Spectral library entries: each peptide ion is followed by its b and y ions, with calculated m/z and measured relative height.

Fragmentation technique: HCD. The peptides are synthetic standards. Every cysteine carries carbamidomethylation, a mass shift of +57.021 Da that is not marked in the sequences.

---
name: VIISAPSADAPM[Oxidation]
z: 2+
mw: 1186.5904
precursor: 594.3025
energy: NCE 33
mz: [166.053, 213.160, 263.106, 326.244, 334.143, 413.276, 449.170, 484.313, 520.207, 581.366, 607.239, 704.292, 775.329, 854.462, 862.361, 925.499, 975.445]
height: [107, 239, 999, 33, 78, 19, 10, 16, 7, 2, 3, 107, 15, 5, 7, 4, 4]
annotation: ["y1", "b2", "y2", "b3", "y3", "b4", "y4", "b5", "y5", "b6", "y6", "y7", "y8", "b9", "y9", "b10", "y10"]

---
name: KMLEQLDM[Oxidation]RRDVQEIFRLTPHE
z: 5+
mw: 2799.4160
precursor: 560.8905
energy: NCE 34
mz: [148.060, 260.143, 285.119, 315.668, 382.172, 450.240, 456.914, 478.239, 506.782, 547.290, 571.304, 581.291, 596.304, 599.324, 630.328, 648.335, 684.867, 686.678, 742.381, 743.412, 752.405, 807.091, 858.439]
height: [999, 36, 130, 24, 121, 28, 25, 55, 64, 26, 57, 33, 44, 144, 59, 169, 50, 29, 45, 95, 43, 71, 81]
annotation: ["y1", "b2", "y2", "b5^2+", "y3", "y7^2+", "y11^3+", "b11^3+", "y8^2+", "y13^3+", "y9^2+", "b9^2+", "y5", "y14^3+", "b5", "y15^3+", "y11^2+", "y16^3+", "y12^2+", "b6", "y6", "b19^3+", "b7"]

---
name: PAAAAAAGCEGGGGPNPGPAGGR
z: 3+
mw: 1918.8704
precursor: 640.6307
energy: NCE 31
mz: [169.097, 175.119, 229.130, 232.140, 240.134, 289.162, 306.167, 311.171, 360.199, 382.208, 411.714, 440.225, 453.246, 457.252, 468.736, 497.247, 514.273, 524.283, 581.304, 611.326, 725.369, 741.335, 822.422, 840.879, 870.377, 879.443, 936.465, 993.486, 1041.442, 1050.508, 1098.463, 1179.550, 1309.559]
height: [132, 44, 105, 39, 130, 94, 361, 147, 45, 158, 118, 55, 246, 250, 20, 22, 221, 160, 69, 999, 68, 33, 166, 47, 38, 41, 59, 67, 28, 83, 71, 25, 26]
annotation: ["b2", "y1", "y5^2+", "y2", "b3", "y3", "y7^2+", "b4", "y4", "b5", "y9^2+", "y10^2+", "b6", "y5", "y11^2+", "y12^2+", "y6", "b7", "b8", "y7", "y8", "b9", "y9", "y20^2+", "b10", "y10", "y11", "y12", "b13", "y13", "b14", "y14", "b16"]

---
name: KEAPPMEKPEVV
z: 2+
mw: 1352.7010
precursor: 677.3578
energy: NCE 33
mz: [258.145, 329.182, 443.250, 513.270, 571.345, 928.481, 1025.534, 1096.571, 1225.613]
height: [209, 494, 175, 326, 198, 428, 999, 329, 136]
annotation: ["b2", "b3", "y4", "y9^2+", "y5", "y8", "y9", "y10", "y11"]

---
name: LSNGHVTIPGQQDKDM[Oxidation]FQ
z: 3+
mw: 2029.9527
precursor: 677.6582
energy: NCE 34
mz: [147.076, 201.123, 294.145, 372.188, 441.180, 509.247, 605.264, 608.315, 674.336, 684.302, 709.363, 795.897, 799.329, 822.447, 927.388, 976.521, 1112.468, 1209.521]
height: [999, 81, 342, 54, 42, 476, 134, 474, 88, 100, 611, 83, 143, 578, 79, 37, 75, 51]
annotation: ["y1", "b2", "y2", "b4", "y3", "b5", "y10^2+", "b6", "b13^2+", "y5", "b7", "b15^2+", "y6", "b8", "y7", "b10", "y9", "y10"]